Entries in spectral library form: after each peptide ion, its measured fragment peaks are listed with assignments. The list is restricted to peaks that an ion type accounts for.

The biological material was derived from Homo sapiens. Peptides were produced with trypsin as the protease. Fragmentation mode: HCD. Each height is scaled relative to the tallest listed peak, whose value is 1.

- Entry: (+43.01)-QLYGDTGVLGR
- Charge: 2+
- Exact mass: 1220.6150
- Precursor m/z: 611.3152
|Peak m/z|Rel. Int.|annotation|
|:-:|:-:|:-:|
|86.097|0.368|imm. L/I|
|101.071|0.142|imm. Q|
|112.087|0.125|imm. R-NH3|
|136.076|0.500|imm. Y|
|144.077|0.307|a1+|
|158.092|0.067|y1-NH3+|
|172.072|1.000|b1+|
|175.119|0.245|y1+|
|215.114|0.026|y2-NH3+|
|232.140|0.097|y2+|
|240.134|0.264|int. TGV-H2O|
|258.145|0.030|int. TGV|
|268.129|0.070|b2-NH3+|
|285.155|0.243|b2+|
|328.198|0.031|y3-NH3+|
|345.224|0.085|y3+|
|501.314|0.082|y5+|
|602.362|0.293|y6+|
|717.387|0.066|y7+|
|774.412|0.313|y8+|
|937.477|0.220|y9+|
Estimated confidence: 0.99

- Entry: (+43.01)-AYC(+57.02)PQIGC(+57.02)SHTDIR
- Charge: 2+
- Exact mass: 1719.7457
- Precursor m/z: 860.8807
|Peak m/z|Rel. Int.|annotation|
|:-:|:-:|:-:|
|133.043|0.373|imm. C(cam)|
|136.076|0.330|imm. Y|
|175.119|0.103|y1+|
|226.119|0.295|int. PQ|
|278.114|0.382|b2+|
|288.202|0.681|y2+|
|324.099|0.058|int. YC(+57.02)|
|339.202|0.099|int. PQI|
|438.142|0.170|b3+|
|504.280|0.074|y4+|
|642.314|0.768|y11++|
|722.326|0.418|y12++|
|803.846|0.084|y13++|
|851.887|0.313|precursor-H2O++|
|852.393|0.366|precursor-H2O++ isotope|
|888.413|0.073|y7+|
|945.424|0.795|y8+|
|1058.507|0.256|y9+|
|1283.609|1.000|y11+|
|1433.548|0.100|b12+|
Estimated confidence: 0.99

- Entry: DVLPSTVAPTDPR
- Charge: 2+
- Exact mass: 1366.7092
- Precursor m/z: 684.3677
|Peak m/z|Rel. Int.|annotation|
|:-:|:-:|:-:|
|157.099|0.015|int. PS-CO|
|167.084|0.016|int. PS-H2O|
|175.121|0.054|y1+|
|185.094|0.032|int. PS|
|187.110|0.175|a2+|
|215.106|0.245|b2+|
|255.149|0.022|y2-NH3+|
|268.133|0.071|int. PST-H2O|
|272.175|1.000|y2+|
|286.143|0.034|int. PST|
|314.140|0.019|int. PTD|
|328.191|0.034|b3+|
|385.216|0.035|int. PSTV|
|456.251|0.074|int. PSTVA|
|520.779|0.035|y10++|
|585.308|0.148|y5+|
|639.324|0.012|y6-NH3+|
|656.345|0.164|y6+|
|755.415|0.076|y7+|
|856.463|0.055|y8+|
|943.495|0.062|y9+|
|1040.550|0.278|y10+|
Estimated confidence: 0.99